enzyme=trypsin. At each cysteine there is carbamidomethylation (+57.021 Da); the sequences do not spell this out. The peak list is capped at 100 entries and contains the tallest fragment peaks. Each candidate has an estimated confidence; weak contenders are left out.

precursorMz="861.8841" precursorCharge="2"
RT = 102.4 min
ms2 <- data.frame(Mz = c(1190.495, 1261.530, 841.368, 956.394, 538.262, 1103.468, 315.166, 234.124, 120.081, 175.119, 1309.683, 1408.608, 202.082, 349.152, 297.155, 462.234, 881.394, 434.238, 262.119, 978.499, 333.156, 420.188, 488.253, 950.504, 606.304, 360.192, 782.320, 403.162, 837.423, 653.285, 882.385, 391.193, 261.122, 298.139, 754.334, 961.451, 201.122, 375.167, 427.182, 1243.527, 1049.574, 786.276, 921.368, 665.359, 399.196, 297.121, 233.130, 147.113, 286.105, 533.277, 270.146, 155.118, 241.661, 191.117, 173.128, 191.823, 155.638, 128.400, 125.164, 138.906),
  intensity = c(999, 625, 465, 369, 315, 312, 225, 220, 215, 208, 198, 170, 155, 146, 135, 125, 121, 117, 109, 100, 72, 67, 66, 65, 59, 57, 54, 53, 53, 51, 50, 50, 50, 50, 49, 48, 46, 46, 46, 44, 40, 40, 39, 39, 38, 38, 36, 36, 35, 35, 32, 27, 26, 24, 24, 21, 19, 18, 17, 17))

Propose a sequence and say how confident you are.
LSNFASFDSTDFSER
ID confidence: 99%
Also possible: -

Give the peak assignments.
1190.495 y10
1261.530 y11
841.368 y7
956.394 y8
538.262 y4
1103.468 y9
315.166 b3
234.124 internal NF-CO
120.081 F immonium
175.119 y1
1408.608 y12
202.082 internal SN
349.152 internal SNF
297.155 b3-H2O
462.234 b4
434.238 a4
262.119 internal NF
333.156 internal NFA
420.188 internal SNFA
653.285 y5
391.193 y3
298.139 b3-NH3
754.334 y6
201.122 b2
1243.527 y11-H2O
533.277 b5
173.128 a2